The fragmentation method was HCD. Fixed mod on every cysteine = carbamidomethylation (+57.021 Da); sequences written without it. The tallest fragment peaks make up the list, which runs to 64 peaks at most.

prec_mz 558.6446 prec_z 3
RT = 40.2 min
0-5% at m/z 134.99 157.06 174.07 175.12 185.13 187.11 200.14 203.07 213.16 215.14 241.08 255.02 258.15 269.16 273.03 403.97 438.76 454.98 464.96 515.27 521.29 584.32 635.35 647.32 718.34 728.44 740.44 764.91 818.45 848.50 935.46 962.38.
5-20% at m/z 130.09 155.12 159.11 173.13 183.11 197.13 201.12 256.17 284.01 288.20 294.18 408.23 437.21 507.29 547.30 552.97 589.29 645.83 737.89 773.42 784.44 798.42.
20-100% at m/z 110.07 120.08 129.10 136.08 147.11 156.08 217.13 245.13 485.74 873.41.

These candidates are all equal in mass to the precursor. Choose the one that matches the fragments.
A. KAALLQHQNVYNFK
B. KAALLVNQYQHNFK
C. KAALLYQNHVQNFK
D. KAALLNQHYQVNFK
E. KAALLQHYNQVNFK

D, sequence KAALLNQHYQVNFK. The counts of b and y ions that match are 8 for A, 8 for B, 9 for C, 14 for D and 11 for E.

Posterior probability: 0.99
Interpreted peaks:
- 110.07: immonium H
- 120.08: immonium F
- 129.10: y1-H2O
- 130.09: y1-NH3
- 136.08: immonium Y
- 147.11: y1
- 183.11: b2-NH3
- 200.14: b2
- 256.17: int AAL
- 294.18: y2
- 408.23: y3
- 438.76: b8(2+)
- 507.29: y4
- 552.97: p-NH3(3+)
- 584.32: b10(2+)
- 589.29: y9(2+)
- 635.35: y5
- 645.83: y10(2+)
- 737.89: y12(2+)
- 764.91: y13-NH3(2+)
- 773.42: y13(2+)
- 798.42: y6
- 935.46: y7